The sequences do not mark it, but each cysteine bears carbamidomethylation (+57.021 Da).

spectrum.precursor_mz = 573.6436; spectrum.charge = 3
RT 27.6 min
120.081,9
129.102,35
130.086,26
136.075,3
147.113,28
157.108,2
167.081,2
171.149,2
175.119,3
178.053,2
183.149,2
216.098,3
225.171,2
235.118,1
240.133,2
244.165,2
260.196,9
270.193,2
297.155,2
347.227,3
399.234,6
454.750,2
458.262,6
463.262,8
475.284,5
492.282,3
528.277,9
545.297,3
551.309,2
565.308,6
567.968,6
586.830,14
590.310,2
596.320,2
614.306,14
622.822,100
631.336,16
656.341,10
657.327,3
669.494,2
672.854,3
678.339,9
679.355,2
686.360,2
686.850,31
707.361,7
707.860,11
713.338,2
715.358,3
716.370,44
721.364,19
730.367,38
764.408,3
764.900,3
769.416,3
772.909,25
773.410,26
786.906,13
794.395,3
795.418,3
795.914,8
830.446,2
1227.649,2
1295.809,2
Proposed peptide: RLEEQLRGFDQSLK
Certainty: high
PTMs: none
Elemental formula: C74H123N23O24
Monoisotopic mass: 1717.9111 Da
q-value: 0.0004
Residues the ladder does not order: R1-L2, G8-F9
Ion assignments:
120.081,9 [imm(F)]
129.102,35 [y1-H2O]
130.086,26 [y1-NH3]
136.075,3 [unknown]
147.113,28 [y1]
157.108,2 [unknown]
167.081,2 [unknown]
171.149,2 [unknown]
175.119,3 [unknown]
178.053,2 [unknown]
183.149,2 [unknown]
216.098,3 [int QS]
225.171,2 [unknown]
235.118,1 [unknown]
240.133,2 [unknown]
244.165,2 [unknown]
260.196,9 [y2]
270.193,2 [b2]
297.155,2 [unknown]
347.227,3 [y3]
399.234,6 [b3]
454.750,2 [b7-NH3(2+)]
458.262,6 [y4-NH3]
463.262,8 [b7(2+)]
475.284,5 [y4]
492.282,3 [unknown]
528.277,9 [b4]
545.297,3 [unknown]
551.309,2 [unknown]
565.308,6 [b9(2+)]
567.968,6 [parent-NH3(3+)]
586.830,14 [unknown]
590.310,2 [y5]
596.320,2 [y10(2+)]
614.306,14 [b10-NH3(2+)]
622.822,100 [b10(2+)]
631.336,16 [unknown]
656.341,10 [b5]
657.327,3 [unknown]
669.494,2 [unknown]
672.854,3 [unknown]
678.339,9 [b11-NH3(2+)]
679.355,2 [unknown]
686.360,2 [unknown]
686.850,31 [b11(2+)]
707.361,7 [unknown]
707.860,11 [unknown]
713.338,2 [unknown]
715.358,3 [unknown]
716.370,44 [y12-H2O(2+)]
721.364,19 [b12-H2O(2+)]
730.367,38 [b12(2+)]
764.408,3 [unknown]
764.900,3 [unknown]
769.416,3 [b6]
772.909,25 [y13-H2O(2+)]
773.410,26 [y13-H2O(2+)+i]
786.906,13 [b13(2+)]
794.395,3 [y7]
795.418,3 [unknown]
795.914,8 [unknown]
830.446,2 [unknown]
1227.649,2 [unknown]
1295.809,2 [unknown]

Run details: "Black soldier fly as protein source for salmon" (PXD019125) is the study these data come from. Source organism: Salmo salar. Sample conditions: material: skin mucus; time: 7 weeks of feeding. Digestion was done with trypsin. Measured on Q Exactive (HCD).